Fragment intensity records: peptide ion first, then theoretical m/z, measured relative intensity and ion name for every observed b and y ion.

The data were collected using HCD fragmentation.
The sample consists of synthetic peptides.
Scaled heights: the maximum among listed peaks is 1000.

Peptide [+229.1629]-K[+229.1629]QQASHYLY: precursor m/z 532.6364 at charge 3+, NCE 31
182.081 <30> y1 / 295.165 <50> y2 / 422.276 <20> b3++ / 457.795 <60> b4++ / 501.311 <350> b5++ / 569.840 <1000> b6++
651.372 <160> b7++ / 707.914 <10> b8++ / 1001.614 <40> b5

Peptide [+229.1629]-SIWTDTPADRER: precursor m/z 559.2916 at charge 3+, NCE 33
175.119 <90> y1 / 230.635 <220> y3++ / 304.162 <20> y2 / 317.202 <50> b1 / 372.193 <120> y6++ / 422.717 <1000> y7++
430.286 <130> b2 / 460.263 <30> y3 / 616.366 <90> b3 / 623.794 <40> y10++ / 680.336 <30> y11++ / 686.857 <30> b10++
717.413 <50> b4 / 743.379 <40> y6 / 751.378 <50> b11++ / 832.440 <540> b5 / 933.488 <50> b6 / 1216.605 <40> b9

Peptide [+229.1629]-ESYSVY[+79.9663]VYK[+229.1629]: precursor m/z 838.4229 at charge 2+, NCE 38
359.213 <920> b1 / 376.276 <1000> y1 / 446.245 <690> b2 / 539.339 <810> y2 / 609.308 <470> b3 / 638.407 <380> y3
696.340 <640> b4 / 795.409 <380> b5 / 881.437 <260> y4 / 980.506 <100> y5 / 1038.438 <280> b6 / 1067.538 <190> y6
1137.507 <130> b7 / 1230.601 <50> y7 / 1300.570 <100> b8 / 1317.633 <90> y8